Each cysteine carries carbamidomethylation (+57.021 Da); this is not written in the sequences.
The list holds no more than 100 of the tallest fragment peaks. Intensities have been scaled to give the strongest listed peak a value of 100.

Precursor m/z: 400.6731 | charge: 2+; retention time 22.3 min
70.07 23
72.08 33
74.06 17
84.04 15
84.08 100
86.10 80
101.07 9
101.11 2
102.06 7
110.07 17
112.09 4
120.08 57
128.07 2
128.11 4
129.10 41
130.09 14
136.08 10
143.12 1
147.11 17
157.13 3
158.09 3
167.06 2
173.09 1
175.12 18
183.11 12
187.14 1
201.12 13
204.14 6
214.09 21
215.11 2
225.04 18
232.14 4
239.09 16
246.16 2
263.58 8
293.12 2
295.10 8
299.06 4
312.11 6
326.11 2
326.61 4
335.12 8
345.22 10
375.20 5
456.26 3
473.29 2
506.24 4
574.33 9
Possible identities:
* FM[Oxidation]MGNGK (very likely, 85%)
Mods: oxidation on M2; Elemental formula: C33H53N9O10S2; Explained intensity: 38%; Cleavages seen: 4 of 6; From protein: Guanosine nucleotide diphosphate dissociation inhibitor 2 (GDI2, O24653); Position in protein: 79-85; Neutral mass: 799.332 Da; Order not shown by the fragments: F1-M2, G4-N5
Peak identities: y1 +K = 147.11, y2 +G = 204.14, y4 +GN = 375.20, y5 +M = 506.24, y1-H2O = 129.10, y1-NH3 = 130.09, K-NH3 immonium = 84.08, K immonium = 101.11, F immonium = 120.08

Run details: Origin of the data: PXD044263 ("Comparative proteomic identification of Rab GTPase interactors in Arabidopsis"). The sample was prepared from Arabidopsis thaliana. The sample: strain: Col-0; material: roots; treatment: naphthyl acetic acid; dose: 5 µM; time: 3 days after treatment (17 days growth); medium: 0.3x Murashige and Skoog, 1% sucrose, liquid; extract: anti-GFP co-immunoprecipitation of crosslinked microsomes. The peptides come from proteins digested with trypsin. Spectra from Q Exactive.